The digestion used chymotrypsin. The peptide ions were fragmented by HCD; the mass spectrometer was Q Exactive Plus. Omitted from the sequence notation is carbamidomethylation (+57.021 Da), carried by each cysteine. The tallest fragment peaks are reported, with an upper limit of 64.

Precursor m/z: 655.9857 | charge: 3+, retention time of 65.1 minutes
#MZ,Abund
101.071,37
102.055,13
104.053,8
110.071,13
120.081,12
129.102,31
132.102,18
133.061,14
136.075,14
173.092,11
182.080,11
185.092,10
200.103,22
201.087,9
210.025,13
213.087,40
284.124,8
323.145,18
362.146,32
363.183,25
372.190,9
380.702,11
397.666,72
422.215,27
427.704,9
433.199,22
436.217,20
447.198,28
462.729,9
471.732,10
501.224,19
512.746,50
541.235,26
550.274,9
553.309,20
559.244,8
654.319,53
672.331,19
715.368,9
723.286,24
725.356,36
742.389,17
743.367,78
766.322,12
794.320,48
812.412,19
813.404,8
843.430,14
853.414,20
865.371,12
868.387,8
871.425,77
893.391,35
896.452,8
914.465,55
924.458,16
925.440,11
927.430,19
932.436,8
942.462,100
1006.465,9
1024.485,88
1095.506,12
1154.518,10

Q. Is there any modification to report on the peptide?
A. None to report.

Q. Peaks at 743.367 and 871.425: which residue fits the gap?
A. Taking the difference yields 128.058, in agreement with glutamine (Q), residue mass 128.059.

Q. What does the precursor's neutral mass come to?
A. 1964.935 Da. Working: subtract the proton mass 1.00728 from the m/z, then multiply by 3.

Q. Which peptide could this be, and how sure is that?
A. {"EASRDLAQAPDMQGGHAVL": "confident"}

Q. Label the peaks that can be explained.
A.
* 942.462 = b9
* 1024.485 = y10
* 743.367 = b7
* 871.425 = b8
* 914.465 = a9
* 654.319 = b6-H2O
* 512.746 = y10++
* 213.087 = PD internal
* 101.071 = immonium Q
* 725.356 = b7-H2O
* 541.235 = b5-H2O
* 363.183 = b7-H2O++
* 200.103 = AQ internal
* 436.217 = b8++
* 553.309 = y6
* 853.414 = b8-H2O
* 927.430 = y9
* 672.331 = b6
* 812.412 = y8
* 323.145 = GGHA internal
* 132.102 = y1
* 924.458 = b9-H2O
* 843.430 = a8
* 102.055 = a1
* 110.071 = immonium H
* 1095.506 = y11
* 173.092 = a2
* 925.440 = b9-NH3
* 471.732 = b9++
* 185.092 = PD-CO internal
* 372.190 = b7++
* 201.087 = b2
* 715.368 = a7
* 427.704 = b8-NH3++
* 1006.465 = y10-H2O
* 462.729 = b9-H2O++
* 104.053 = immonium M
* 559.244 = b5
* 284.124 = APD internal
* 868.387 = b17++

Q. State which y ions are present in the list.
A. y1, y6, y8, y9, y10 and y11.

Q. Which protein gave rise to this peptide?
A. Lethal(2) giant larvae protein homolog 1 (LLGL1, Q15334), residues 808 to 826.